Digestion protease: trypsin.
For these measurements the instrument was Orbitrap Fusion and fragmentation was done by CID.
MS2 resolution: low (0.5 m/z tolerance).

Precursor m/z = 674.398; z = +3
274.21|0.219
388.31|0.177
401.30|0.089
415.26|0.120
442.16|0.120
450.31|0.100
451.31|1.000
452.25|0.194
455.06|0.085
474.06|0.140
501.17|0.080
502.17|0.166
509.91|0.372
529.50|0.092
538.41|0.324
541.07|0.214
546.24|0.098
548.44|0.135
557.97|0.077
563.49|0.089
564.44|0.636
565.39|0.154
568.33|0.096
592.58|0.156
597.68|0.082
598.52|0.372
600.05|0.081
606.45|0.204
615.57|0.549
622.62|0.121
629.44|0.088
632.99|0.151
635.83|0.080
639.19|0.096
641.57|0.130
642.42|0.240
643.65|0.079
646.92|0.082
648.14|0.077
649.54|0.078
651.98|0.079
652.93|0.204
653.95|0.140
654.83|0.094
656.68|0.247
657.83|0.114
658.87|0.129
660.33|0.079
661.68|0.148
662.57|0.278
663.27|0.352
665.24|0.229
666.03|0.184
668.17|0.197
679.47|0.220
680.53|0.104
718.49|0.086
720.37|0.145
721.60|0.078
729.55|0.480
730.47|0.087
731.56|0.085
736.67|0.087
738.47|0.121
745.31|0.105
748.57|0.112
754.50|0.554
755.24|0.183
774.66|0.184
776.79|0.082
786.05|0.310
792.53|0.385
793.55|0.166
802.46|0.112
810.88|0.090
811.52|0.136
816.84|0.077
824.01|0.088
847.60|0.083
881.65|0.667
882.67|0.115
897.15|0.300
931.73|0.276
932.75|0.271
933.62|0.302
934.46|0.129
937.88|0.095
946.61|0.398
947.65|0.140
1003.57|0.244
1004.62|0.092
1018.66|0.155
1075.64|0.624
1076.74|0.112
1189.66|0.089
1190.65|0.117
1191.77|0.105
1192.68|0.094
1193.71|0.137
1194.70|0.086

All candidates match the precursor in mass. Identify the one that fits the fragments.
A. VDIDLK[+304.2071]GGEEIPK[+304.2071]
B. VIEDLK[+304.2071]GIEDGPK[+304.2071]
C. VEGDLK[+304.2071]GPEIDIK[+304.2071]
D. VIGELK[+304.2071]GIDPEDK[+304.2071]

Option: C; peptide: VEGDLK[+304.2071]GPEIDIK[+304.2071]. Matched b and y ions stand at 7 for A, 7 for B, 19 for C and 8 for D.

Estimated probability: 99%
Fragment assignments:
451.31 → y1
452.25 → y1 iso1
474.06 → b6²⁺
509.91 → y6²⁺
538.41 → y7²⁺
564.44 → y2
565.39 → y2 iso1
598.52 → y11³⁺
615.57 → b9²⁺
679.47 → y3
680.53 → y3 iso1
729.55 → b11²⁺
754.50 → y8²⁺
786.05 → b12²⁺
792.53 → y4
793.55 → y4 iso1
897.15 → y11²⁺
946.61 → b6
947.65 → b6 iso1
1003.57 → b7
1004.62 → b7 iso1
1018.66 → y6
1075.64 → y7
1076.74 → y7 iso1